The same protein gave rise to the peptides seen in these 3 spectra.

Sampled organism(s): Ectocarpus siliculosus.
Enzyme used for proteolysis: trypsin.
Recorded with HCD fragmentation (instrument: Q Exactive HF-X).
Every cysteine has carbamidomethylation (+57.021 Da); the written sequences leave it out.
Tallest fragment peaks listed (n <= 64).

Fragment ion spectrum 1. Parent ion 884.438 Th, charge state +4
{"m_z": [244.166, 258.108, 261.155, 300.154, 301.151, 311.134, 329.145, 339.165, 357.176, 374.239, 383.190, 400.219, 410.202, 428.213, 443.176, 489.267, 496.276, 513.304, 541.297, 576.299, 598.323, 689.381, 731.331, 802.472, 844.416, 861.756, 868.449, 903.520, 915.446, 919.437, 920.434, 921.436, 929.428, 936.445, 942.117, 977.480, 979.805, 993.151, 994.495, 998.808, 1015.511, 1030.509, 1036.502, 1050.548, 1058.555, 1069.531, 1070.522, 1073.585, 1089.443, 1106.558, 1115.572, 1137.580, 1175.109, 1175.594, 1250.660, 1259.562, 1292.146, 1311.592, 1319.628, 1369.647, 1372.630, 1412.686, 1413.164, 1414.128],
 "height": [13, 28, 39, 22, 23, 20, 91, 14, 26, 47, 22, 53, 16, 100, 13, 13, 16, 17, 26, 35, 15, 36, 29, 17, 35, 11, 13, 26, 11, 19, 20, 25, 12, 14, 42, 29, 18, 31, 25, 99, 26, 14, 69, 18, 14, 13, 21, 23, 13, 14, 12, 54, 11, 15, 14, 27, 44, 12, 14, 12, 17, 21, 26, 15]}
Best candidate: AGAEVIGISSDADHTEFVKENNLSM(+15.99)TLLSDIGGK - firm, 99%
Peak labels:
261.16: y3
374.24: y4
489.27: y5
576.30: y6
689.38: y7
802.47: y8
903.52: y9
1050.55: y10
1137.58: y11
1250.66: y12
868.45: y16++
1106.56: y20++
1412.69: y26++
942.12: y26+++
979.81: y27+++
998.81: y28+++
1036.50: y29+++
1069.53: y30+++
329.15: b4
428.21: b5
541.30: b6
598.32: b7
1073.59: y11-CH4SO
311.13: b4-H2O
410.20: b5-H2O
301.15: a4
400.22: a5
513.30: a6
258.11: int(GAE)
300.15: int(AEV)
357.18: int(GAEV)

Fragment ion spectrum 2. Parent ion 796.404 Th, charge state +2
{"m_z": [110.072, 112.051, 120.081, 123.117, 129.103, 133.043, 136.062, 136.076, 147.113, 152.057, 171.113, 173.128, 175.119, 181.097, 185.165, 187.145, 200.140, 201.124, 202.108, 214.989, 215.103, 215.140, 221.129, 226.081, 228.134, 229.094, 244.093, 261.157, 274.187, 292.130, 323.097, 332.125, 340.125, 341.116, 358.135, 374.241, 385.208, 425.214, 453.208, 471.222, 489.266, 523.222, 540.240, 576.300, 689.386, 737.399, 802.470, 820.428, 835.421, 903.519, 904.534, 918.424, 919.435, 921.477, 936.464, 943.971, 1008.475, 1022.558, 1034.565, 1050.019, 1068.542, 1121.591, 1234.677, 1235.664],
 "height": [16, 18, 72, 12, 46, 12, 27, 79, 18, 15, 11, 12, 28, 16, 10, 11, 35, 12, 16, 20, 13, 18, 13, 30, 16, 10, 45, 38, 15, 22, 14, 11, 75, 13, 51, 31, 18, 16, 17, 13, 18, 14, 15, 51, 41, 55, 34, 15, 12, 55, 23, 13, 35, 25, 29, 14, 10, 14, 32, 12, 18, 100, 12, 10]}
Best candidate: ENNLSMTLLSDIGGK - firm, 99%
Peak labels:
147.11: y1
261.16: y3
374.24: y4
489.27: y5
576.30: y6
689.39: y7
802.47: y8
903.52: y9
1034.57: y10
1121.59: y11
1234.68: y12
244.09: b2
358.14: b3
471.22: b4
129.10: y1-H2O
226.08: b2-H2O
340.13: b3-H2O
453.21: b4-H2O
540.24: b5-H2O
171.11: int(IG)
173.13: int(LS-CO)
187.15: int(TL-CO)
200.14: int(NL-CO)
201.12: int(LS)
215.14: int(TL)
228.13: int(NL)
229.09: int(NN)

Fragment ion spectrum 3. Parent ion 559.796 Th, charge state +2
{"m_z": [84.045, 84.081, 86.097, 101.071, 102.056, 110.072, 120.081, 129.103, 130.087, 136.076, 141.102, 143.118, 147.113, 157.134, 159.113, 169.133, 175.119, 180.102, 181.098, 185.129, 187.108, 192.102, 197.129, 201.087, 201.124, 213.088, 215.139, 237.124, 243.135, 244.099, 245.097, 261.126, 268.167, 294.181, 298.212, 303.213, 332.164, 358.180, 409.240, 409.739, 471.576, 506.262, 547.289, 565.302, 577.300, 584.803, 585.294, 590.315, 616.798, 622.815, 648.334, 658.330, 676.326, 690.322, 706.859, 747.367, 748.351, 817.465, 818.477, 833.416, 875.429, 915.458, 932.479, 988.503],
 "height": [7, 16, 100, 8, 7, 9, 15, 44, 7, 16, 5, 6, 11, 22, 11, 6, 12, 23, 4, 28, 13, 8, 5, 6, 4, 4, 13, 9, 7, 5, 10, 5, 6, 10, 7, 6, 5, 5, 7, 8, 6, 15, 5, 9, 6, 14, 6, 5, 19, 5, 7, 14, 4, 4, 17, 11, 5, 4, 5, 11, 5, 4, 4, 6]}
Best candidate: VSVGQAAPDFK - firm, 99%
Peak labels:
147.11: y1
294.18: y2
506.26: y4
577.30: y5
648.33: y6
833.42: y8
932.48: y9
187.11: b2
129.10: y1-H2O
130.09: y1-NH3
915.46: y9-NH3
268.17: b3-H2O
159.11: a2
84.05: Imm-Q-NH3
84.08: Imm-K-NH3
101.07: Imm-Q
120.08: Imm-F

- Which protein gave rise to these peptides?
  thioredoxin-dependent peroxiredoxin (Esi_0254_0022, D8LJF6).

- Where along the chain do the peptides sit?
  VSVGQAAPDFK (2-12), AGAEVIGISSDADHTEFVKENNLSMTLLSDIGGK (62-95), ENNLSMTLLSDIGGK (81-95).

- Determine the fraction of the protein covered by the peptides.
  45 of 147 amino acid residues (31%).